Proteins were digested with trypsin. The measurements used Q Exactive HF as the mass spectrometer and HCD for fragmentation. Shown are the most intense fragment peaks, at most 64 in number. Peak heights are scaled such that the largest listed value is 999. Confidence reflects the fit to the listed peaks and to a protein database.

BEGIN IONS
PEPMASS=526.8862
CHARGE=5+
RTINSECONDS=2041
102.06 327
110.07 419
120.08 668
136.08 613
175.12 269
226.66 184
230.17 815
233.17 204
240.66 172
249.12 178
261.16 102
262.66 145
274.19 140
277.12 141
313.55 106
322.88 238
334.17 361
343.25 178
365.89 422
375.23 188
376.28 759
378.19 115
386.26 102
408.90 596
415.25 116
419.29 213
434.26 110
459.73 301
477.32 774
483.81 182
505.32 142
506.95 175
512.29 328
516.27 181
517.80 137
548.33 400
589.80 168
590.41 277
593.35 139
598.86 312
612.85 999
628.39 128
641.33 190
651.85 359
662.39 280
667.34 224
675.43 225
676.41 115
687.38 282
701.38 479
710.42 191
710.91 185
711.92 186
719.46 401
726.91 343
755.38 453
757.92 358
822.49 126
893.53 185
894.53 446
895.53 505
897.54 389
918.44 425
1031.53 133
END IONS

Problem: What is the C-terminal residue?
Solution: Arginine [R].

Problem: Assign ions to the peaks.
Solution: b6^2+ (612.85); whole tag (230.17); imm. F (120.08); imm. Y (136.08); b6^3+ (408.90); y6 (755.38); y7 (918.44); b5^3+ (365.89); imm. H (110.07); b5^2+ (548.33); b8^2+ (726.91); y4 (512.29); imm. E (102.06); y7^2+ (459.73); b7^2+ (662.39); y1 (175.12); b4^3+ (322.88); b3^2+ (419.29); int. FL-CO (233.17); y5 (641.33); y3 (375.23); b4^2+ (483.81); y8^2+ (516.27); int. EF-CO (249.12); b1 (343.25); b2^2+ (240.66); y9^2+ (589.80); int. EF (277.12); y2 (274.19); y8 (1031.53); y6^2+ (378.19); int. FL (261.16)

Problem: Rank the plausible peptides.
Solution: [TMT6plex]-LHK[TMT6plex]EEEVEFLYNEHTVR
Confidence: secure, 99%
Alternative assignments: none

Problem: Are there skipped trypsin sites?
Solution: 1, on the C-terminal side of K3.